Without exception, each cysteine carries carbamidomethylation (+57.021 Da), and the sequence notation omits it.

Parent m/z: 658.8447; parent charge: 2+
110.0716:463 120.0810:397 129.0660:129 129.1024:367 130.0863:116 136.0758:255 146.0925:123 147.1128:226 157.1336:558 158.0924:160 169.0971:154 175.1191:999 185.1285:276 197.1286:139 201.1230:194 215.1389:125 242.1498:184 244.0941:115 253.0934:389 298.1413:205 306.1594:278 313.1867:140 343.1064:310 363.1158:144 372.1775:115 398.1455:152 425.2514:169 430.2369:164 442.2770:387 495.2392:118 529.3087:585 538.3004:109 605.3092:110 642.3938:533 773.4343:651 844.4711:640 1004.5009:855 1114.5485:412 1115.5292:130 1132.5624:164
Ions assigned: a2 157.1336 | y1-NH3 158.0924 | internal PA 169.0971 | y1 175.1191 | b2 185.1285 | internal LS 201.1230 | internal LQ 242.1498 | b3 313.1867 | internal CAM 363.1158 | y4-NH3 425.2514 | y4 442.2770 | y5 529.3087 | y6 642.3938 | y7 773.4343 | y8 844.4711 | y9 1004.5009 | y10-H2O 1114.5485 | y10-NH3 1115.5292 | y10 1132.5624
Possible identities:
1. ALQCAMLSPAVR (0.99)
Elemental formula: C55H97N17O16S2 | Calculated monoisotopic mass: 1315.6741 Da | Precursor error: +0.6 ppm | Matched intensity: 62% | Backbone bonds with an ion: 8 of 11 | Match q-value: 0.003 | Termini: one end was not made by the enzyme

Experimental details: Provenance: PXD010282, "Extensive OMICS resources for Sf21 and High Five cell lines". Organisms in this study: Spodoptera frugiperda and Trichoplusia ni. The sample: strain: Sf21; material: cells; extract: tryptic peptides, high pH reversed-phase prefractionated; method: MaxQuant Andromeda peak list, HCD FTMS. The enzyme used for digestion was trypsin. Fragments with a clear isotope pattern were recalculated as singly charged ions.